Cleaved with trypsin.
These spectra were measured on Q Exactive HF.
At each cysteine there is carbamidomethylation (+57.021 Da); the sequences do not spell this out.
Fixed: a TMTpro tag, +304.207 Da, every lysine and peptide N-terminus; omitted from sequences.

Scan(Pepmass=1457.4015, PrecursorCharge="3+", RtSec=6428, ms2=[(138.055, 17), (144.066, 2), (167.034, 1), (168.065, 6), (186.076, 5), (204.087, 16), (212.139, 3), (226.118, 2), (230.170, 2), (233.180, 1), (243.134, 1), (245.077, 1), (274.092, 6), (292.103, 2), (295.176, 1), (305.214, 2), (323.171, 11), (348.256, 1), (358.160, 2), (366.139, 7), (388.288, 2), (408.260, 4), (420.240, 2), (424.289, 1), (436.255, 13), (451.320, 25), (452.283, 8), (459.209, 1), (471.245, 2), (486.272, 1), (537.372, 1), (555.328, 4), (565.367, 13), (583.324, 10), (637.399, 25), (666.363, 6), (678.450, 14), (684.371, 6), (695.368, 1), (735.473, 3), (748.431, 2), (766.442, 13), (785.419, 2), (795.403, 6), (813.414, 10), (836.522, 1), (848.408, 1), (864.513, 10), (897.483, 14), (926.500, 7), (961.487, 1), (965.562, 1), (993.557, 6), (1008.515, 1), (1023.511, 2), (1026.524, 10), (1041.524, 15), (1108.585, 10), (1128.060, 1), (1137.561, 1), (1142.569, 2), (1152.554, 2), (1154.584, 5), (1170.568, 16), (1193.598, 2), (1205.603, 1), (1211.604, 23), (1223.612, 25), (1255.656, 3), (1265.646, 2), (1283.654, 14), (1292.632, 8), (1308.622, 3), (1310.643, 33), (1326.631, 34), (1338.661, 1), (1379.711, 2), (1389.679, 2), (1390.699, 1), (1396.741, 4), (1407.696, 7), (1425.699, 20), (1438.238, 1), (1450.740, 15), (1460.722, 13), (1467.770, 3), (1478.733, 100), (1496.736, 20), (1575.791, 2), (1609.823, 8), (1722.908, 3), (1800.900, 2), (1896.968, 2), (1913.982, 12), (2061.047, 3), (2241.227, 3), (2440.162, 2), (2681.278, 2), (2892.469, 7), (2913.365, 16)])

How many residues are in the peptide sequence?
33 amino acid residues.

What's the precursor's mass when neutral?
Multiplying (m/z − 1.00728) by 3 gives a neutral mass of 4369.183 Da.

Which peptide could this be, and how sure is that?
- FILGEEDDSPAPPQLFTELDELLAVDGQEMEWK [99%]

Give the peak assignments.
PQ internal (226.118), EL internal (243.134), ED internal (245.077), tag ion (305.214), PPQ internal (323.171), ELD internal (358.160), a(1) (424.289), PPQL internal (436.255), y(1) (451.320), b(1) (452.283), TELD internal (459.209), LDEL internal (471.245), PQLF internal (486.272), a(2) (537.372), b(2) (565.367), PPQLF internal (583.324), y(2) (637.399), b(3) (678.450), PPQLFT internal (684.371), b(4) (735.473), y(3)-H2O (748.431), y(3) (766.442), a(5) (836.522), b(5) (864.513), y(4) (897.483), a(6) (965.562), b(6) (993.557), y(5)-H2O (1008.515), y(5) (1026.524), b(7) (1108.585), y(6)-NH3 (1137.561), y(6) (1154.584), y(7)-H2O (1193.598), b(8)-H2O (1205.603), y(7) (1211.604), b(8) (1223.612), b(9)-H2O (1292.632), y(8)-H2O (1308.622), b(9) (1310.643), y(8) (1326.631), b(10)-H2O (1389.679), b(10) (1407.696), y(9) (1425.699), a(11) (1450.740), b(11)-H2O (1460.722), b(11) (1478.733), y(10) (1496.736), b(12) (1575.791), y(11) (1609.823), y(12) (1722.908), b(14) (1800.900), b(15)-NH3 (1896.968), b(15) (1913.982), b(16) (2061.047), y(22) (2892.469)

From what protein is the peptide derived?
Electrogenic sodium bicarbonate cotransporter 1 (Slc4a4, Q9JI66), residues 94 to 126 (shared; other genes: 1).

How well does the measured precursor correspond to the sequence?
Compared with the calculated m/z (1457.4022), the error amounts to -0.5 ppm.

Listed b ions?
b1, b2, b3, b4, b5, b6, b7, b8, b9, b10, b11, b12, b14, b15 and b16.

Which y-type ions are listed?
y1, y2, y3, y4, y5, y6, y7, y8, y9, y10, y11, y12 and y22.